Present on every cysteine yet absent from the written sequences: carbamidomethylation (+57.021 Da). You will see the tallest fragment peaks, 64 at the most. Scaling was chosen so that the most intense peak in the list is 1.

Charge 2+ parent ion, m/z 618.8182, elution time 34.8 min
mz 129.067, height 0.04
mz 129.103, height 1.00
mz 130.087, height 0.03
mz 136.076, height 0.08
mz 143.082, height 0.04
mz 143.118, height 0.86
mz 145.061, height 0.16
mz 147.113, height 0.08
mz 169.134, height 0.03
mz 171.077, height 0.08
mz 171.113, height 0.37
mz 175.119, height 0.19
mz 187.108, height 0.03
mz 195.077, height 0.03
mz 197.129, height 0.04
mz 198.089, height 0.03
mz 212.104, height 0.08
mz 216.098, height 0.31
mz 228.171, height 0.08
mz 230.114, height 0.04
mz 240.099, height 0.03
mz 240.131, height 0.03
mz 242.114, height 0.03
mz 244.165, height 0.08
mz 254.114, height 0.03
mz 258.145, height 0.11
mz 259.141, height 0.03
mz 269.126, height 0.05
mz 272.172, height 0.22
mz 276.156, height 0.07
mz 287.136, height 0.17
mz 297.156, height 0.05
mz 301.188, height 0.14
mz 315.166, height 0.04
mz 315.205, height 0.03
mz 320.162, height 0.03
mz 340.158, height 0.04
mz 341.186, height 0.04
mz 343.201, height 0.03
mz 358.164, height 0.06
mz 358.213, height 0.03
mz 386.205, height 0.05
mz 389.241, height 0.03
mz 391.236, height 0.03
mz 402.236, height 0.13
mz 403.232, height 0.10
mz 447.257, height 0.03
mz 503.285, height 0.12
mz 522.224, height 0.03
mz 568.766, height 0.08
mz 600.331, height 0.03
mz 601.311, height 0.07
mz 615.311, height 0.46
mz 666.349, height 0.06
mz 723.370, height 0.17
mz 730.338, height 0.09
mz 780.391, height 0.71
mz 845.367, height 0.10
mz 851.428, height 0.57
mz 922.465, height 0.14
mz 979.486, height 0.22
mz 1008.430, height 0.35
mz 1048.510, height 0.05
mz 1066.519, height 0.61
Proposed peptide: AVSGAAGGYTTGPK
How sure: 99%
Also possible: none found
Monoisotopic mass: 1235.6146 Da; Bond coverage: 12 of 13; Organism: Bombyx mori; Residues whose order the peaks leave open: A1-V2
Fragment assignments: internal-GA at 129.07, y_1-18 at 129.10, y_1-17 at 130.09, imm(Y) at 136.08, internal-AA at 143.08, a_2 at 143.12, internal-SG at 145.06, y_1 at 147.11, b_2 at 171.11, internal-VS at 187.11, internal-SGA-18 at 198.09, internal-SGA at 216.10, y_2 at 244.17, b_3 at 258.15, internal-SGAA at 287.14, b_4-18 at 297.16, y_3 at 301.19, b_4 at 315.17, b_5 at 386.21, y_4 at 402.24, y_5 at 503.29, y_6 at 666.35, y_7 at 723.37, y_8 at 780.39, y_9 at 851.43, y_10 at 922.47, y_11 at 979.49, y_12-18 at 1048.51, y_12 at 1066.52
Likely co-fragmented peptide: VKYDDPDVER/2 at m/z 618.30, with y_1 at 175.12, b_2 at 228.17, b_3 at 391.24, y_3 at 403.23, y_5 at 615.31, y_6 at 730.34, y_7 at 845.37, y_8 at 1008.43

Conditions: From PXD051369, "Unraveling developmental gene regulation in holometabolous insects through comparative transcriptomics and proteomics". Species of origin: Bombyx mori. Sample conditions: material: whole animal; time: pupa, day 3 post-pupation; stage: pupa. Proteolysis: trypsin. Acquired on Orbitrap Exploris 480 with HCD.